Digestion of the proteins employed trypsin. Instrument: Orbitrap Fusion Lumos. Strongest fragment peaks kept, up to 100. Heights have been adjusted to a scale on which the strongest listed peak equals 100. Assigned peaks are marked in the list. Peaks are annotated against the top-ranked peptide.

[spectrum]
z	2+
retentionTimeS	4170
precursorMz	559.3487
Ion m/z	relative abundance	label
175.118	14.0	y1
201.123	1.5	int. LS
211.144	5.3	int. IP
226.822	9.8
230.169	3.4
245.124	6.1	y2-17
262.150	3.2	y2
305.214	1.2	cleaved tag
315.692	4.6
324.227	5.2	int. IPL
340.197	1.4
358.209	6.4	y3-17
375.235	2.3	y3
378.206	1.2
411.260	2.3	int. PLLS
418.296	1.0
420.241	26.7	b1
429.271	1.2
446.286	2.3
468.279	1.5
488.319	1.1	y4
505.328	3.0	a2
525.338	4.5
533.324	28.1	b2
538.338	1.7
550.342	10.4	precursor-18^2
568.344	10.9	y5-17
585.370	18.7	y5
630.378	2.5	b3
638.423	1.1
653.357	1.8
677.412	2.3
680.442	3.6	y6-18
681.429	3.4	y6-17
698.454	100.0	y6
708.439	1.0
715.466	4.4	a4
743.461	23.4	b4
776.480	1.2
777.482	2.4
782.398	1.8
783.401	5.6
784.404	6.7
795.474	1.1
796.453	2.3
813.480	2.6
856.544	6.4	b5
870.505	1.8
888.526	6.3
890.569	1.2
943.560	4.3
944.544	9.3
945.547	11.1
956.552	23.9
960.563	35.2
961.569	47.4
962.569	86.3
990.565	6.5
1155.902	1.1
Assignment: (+304.21)-DIPLLSR (95%)
PTMs: a TMTpro tag on the N-terminus | Formula: C44[13C]7H89N11[15N]2O14 | Calculated mass: 1116.6827 Da | Backbone bonds with an ion: 6 of 6 | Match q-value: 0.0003